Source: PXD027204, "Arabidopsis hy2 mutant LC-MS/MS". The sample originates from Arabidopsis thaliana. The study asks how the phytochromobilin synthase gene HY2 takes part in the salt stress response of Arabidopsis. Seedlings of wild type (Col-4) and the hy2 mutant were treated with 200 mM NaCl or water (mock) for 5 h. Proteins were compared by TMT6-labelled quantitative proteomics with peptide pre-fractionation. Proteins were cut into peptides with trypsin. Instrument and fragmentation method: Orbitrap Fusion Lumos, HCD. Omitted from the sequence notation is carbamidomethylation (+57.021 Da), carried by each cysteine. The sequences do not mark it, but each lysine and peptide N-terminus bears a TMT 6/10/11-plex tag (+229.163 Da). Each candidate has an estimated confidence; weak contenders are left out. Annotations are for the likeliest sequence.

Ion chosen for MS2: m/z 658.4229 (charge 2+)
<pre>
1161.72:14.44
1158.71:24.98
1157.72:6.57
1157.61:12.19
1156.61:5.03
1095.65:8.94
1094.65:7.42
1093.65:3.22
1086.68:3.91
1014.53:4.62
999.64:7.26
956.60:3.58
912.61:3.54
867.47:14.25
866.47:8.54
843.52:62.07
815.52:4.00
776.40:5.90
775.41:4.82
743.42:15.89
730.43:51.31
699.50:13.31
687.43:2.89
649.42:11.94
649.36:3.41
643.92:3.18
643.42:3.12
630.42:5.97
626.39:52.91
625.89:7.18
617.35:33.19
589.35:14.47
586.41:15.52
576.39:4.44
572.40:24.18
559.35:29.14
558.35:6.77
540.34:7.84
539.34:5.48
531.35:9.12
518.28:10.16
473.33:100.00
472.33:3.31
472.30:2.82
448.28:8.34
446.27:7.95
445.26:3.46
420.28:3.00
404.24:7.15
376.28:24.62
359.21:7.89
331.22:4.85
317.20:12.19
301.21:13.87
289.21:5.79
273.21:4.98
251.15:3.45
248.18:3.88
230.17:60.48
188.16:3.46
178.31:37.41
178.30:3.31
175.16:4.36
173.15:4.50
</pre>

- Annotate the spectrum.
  [(376.28, "y_1"), (473.33, "y_2"), (586.41, "y_3"), (699.50, "y_4"), (912.61, "y_7"), (999.64, "y_8"), (317.20, "b_1"), (404.24, "b_2"), (518.28, "b_4"), (617.35, "b_5"), (730.43, "b_6"), (843.52, "b_7"), (289.21, "a_1"), (589.35, "a_5"), (815.52, "a_7"), (649.42, "parent-H2O++"), (230.17, "intact tag")]

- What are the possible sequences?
  SSGGVLLPK (secure)

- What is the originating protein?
  10 kDa chaperonin 1, chloroplastic (CPN10-1, Q9M1C2), residues 69 to 77; the same sequence is also encoded elsewhere (other genes: 3).